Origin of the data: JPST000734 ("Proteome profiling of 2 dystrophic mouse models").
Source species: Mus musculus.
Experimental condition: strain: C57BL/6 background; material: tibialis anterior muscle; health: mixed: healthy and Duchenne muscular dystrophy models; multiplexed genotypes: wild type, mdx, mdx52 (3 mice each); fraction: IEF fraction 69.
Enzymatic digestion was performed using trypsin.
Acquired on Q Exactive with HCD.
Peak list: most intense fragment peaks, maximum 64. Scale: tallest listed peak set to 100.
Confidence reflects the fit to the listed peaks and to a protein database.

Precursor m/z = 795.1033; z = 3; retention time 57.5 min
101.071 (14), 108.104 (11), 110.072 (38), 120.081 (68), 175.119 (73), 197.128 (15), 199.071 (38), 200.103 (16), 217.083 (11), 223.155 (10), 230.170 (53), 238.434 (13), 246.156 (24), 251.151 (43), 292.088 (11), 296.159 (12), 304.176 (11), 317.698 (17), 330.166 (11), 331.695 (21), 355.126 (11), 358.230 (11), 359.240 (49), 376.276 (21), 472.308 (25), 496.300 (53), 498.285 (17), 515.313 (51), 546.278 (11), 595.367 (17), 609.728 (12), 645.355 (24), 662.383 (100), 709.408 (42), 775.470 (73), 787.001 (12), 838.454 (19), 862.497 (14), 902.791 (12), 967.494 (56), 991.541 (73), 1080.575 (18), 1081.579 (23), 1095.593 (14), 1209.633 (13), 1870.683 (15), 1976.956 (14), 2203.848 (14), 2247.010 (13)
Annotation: y(1) +R = 175.12; y(2) +A = 246.16; y(3) +L = 359.24; y(4) +H = 496.30; y(5) +V = 595.37; y(6) +N = 709.41; y(7) +E = 838.45; y(8) +E = 967.49; y(9) +L = 1080.58; b(1) +[TMT6plex]-Q = 358.23; b(2) +R[Deamidated] = 515.31; b(3) +F = 662.38; b(3)++ = 331.70; b(4) +L = 775.47; b(5) +S = 862.50; b(6) +E = 991.54; b(2)-NH3 = 498.29; b(3)-NH3 = 645.36; internal SE-H2O = 199.07; internal AQ = 200.10; internal SE = 217.08; internal HL-CO = 223.16; internal HL = 251.15; internal LSE = 330.17; Imm-Q = 101.07; Imm-H = 110.07; Imm-F = 120.08; cleaved tag = 230.17; y(9) 13C = 1081.58
Sequences that fit:
#1 [TMT6plex]-QR[Deamidated]FLSELAQLEENVHLAR, probability 0.90
Molecular formula: C102[13C]4H172N29[15N]O32
Mass error: +0.9 ppm
Share of listed intensity explained: 79%
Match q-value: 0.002
Protein: Myomesin 2 (Myom2, Q14BI5)
Location: 102-119
Protein's organism: Mus musculus
Stretches of unproven order: L7-Q9